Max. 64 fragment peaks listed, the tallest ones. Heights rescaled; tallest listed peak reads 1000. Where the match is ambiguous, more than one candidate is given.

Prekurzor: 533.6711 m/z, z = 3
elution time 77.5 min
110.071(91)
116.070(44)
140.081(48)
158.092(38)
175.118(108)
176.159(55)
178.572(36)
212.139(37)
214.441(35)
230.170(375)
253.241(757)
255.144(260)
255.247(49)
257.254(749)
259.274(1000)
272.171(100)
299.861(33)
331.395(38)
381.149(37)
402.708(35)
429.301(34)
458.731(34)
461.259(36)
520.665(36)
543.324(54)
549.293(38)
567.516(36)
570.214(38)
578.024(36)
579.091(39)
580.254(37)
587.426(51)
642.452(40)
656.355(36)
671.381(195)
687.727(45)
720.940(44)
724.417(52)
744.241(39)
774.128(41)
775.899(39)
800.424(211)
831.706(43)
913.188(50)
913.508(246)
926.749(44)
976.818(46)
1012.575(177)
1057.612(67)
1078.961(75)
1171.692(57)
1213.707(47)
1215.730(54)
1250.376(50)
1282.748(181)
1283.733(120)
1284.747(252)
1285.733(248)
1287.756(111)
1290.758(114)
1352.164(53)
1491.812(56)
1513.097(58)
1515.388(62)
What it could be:
  [TMT6plex]-K[TMT6plex]VIEQTGIPR (99%)
Chemical formula: C66[13C]8H129N17[15N]2O19
Monoisotopic mass: 1597.9921 Da
Precursor mass error: -0.4 ppm
Intensity explained: 25%
Bonds covered: 7 of 9
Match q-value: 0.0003
Source protein: Eukaryotic translation initiation factor 3 subunit C (MGAL_10B020145, A0A8B6D4L3)
Protein's organism: Mytilus galloprovincialis
Precursor neutral mass: 1597.991 Da
Order not shown by the fragments: T6-I8
Fragment ions: whole tag (230.170) | y2-NH3 (255.144) | y8 (913.508) | y7 (800.424) | y6 (671.381) | y9 (1012.575) | y1 (175.118) | y2 (272.171) | y5 (543.324) | b1 (587.426) | y1-NH3 (158.092)

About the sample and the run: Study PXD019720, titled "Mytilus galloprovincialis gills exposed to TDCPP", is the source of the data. Sampled organism(s): Mytilus galloprovincialis. The sample: run type: fraction series; material: gills; mixed conditions: control, solvent control (acetone) and TDCPP 10 µg/L at 7 and 28 days; extract: high pH reversed-phase peptide fraction; fraction: fraction 6. Proteolytic enzyme: trypsin. Instrument used: LTQ Orbitrap Elite.